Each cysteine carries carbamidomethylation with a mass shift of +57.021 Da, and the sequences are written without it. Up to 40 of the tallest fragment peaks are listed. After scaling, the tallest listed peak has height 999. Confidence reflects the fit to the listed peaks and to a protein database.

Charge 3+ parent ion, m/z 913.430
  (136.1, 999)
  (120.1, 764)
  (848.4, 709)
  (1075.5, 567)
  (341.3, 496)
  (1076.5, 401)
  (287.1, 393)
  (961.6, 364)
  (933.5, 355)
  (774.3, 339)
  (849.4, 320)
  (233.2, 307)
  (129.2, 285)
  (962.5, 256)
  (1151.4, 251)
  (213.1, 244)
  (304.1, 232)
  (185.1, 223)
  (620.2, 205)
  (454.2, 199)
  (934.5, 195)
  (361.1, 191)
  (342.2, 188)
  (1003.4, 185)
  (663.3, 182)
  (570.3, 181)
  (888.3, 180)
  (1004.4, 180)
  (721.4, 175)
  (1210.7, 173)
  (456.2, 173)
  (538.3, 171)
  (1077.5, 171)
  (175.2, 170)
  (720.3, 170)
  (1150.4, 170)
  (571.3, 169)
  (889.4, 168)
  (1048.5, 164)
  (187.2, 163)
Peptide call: FRPYVGAGINYTTFFDN[+0.9840]GFNDHGK
Posterior probability: 0.40
Also possible: FRPYVGAGIN[+0.9840]YTTFFDNGFNDHGK (0.30); FRPYVGAGINYTTFFDNGFNDHGK picked at isotope +1 (0.15)
Organism: Escherichia coli
Precursor neutral mass: 2737.268 Da
Labelled peaks, taking the likeliest candidate:
- 120.1: immonium F
- 136.1: immonium Y
- 287.1: b2-NH3+
- 304.1: b2+
- 341.3: y3+
- 456.2: y4+
- 538.3: b10++
- 570.3: y5+
- 663.3: b5+
- 720.3: b6+
- 774.3: y7+
- 848.4: b8+
- 849.4: b8+ isotope
- 933.5: a9+
- 961.6: b9+
- 962.5: b9+ isotope
- 1004.4: y9+
- 1075.5: b10+
- 1076.5: b10+ isotope
- 1151.4: y10+
- 1210.7: a11+

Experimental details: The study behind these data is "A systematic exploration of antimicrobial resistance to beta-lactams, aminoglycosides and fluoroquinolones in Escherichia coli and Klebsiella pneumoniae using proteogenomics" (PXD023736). The sample material stems from Escherichia coli. The sample: material: cell pellet; medium: Mueller-Hinton II broth; time: overnight culture. Protease used: trypsin. Instrument = Orbitrap Fusion Lumos; fragmentation = HCD. Fragments were measured at unit resolution, so match them within 0.5 m/z.